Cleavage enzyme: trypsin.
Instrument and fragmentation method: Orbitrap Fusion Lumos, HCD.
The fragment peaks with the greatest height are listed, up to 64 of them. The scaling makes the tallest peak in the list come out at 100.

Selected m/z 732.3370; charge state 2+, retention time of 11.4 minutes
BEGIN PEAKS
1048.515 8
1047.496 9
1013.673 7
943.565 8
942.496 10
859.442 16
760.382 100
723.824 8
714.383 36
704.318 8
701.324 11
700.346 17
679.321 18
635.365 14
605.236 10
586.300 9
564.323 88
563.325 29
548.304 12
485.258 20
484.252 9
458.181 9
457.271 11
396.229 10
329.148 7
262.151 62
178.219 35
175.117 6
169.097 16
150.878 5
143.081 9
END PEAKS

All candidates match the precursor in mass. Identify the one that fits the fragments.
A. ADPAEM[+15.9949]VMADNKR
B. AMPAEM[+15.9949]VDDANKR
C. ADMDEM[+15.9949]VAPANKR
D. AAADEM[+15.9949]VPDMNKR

Final answer: D, AAADEM[+15.9949]VPDMNKR. Count of matched b and y ions: 1 for A, 1 for B, 1 for C and 7 for D.

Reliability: 99%
Marked peaks:
* 143.081 = b2
* 175.117 = y1
* 329.148 = b4
* 458.181 = b5
* 548.304 = y4
* 723.824 = precursor-NH3++
* 760.382 = y6
* 859.442 = y7